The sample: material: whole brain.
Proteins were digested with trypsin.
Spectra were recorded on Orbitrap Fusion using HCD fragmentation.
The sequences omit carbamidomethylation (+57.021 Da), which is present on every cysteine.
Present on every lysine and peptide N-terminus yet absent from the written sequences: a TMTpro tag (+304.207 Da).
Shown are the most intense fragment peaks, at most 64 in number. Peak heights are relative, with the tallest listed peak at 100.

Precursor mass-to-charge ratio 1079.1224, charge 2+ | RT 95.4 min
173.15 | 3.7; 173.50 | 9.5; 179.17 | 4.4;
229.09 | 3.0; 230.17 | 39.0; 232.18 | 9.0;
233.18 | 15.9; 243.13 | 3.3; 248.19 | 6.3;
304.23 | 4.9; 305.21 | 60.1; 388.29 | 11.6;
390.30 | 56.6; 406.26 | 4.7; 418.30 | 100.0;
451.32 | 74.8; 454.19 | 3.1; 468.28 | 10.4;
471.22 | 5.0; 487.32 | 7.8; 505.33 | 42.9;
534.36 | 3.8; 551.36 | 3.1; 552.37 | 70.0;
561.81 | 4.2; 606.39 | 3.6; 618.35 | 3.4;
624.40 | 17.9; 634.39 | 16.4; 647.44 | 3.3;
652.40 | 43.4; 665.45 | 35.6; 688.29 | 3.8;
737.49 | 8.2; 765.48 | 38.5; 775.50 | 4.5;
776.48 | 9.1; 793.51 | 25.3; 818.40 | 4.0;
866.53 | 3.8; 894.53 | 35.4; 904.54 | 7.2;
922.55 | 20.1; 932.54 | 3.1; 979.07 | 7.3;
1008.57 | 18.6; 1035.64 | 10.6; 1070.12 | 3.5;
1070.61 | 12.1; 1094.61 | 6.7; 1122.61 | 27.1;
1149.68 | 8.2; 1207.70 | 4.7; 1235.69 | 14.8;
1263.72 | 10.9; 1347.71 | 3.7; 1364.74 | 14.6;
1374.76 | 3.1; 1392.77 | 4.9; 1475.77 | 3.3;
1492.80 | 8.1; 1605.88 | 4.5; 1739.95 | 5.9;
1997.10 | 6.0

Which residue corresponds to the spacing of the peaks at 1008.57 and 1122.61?
The separation is 114.04, consistent with asparagine (N) at residue mass 114.04.

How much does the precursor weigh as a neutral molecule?
Applying (m/z − 1.00728) × 2 yields 2156.230 Da.

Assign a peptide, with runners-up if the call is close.
#1 ISFLENNLEQLTK | 0.99

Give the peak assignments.
internal NN at 229.09, internal LE at 243.13, intact tag at 305.21, a1 at 390.30, b1 at 418.30, y1 at 451.32, internal LENN at 471.22, b2-H2O at 487.32, b2 at 505.33, y2-H2O at 534.36, y2 at 552.37, a3 at 624.40, b3-H2O at 634.39, y3-H2O at 647.44, b3 at 652.40, y3 at 665.45, a4 at 737.49, b4 at 765.48, y4-H2O at 775.50, y4-NH3 at 776.48, y4 at 793.51, a5 at 866.53, b5 at 894.53, y5-H2O at 904.54, y5 at 922.55, b6 at 1008.57, y6 at 1035.64, precursor-H2O^2+ at 1070.12, precursor-NH3^2+ at 1070.61, a7 at 1094.61, b7 at 1122.61, y7 at 1149.68, a8 at 1207.70, b8 at 1235.69, y8 at 1263.72, b9-NH3 at 1347.71, b9 at 1364.74, y9-H2O at 1374.76, y9 at 1392.77, b10-NH3 at 1475.77, b10 at 1492.80, b11 at 1605.88, y12 at 1739.95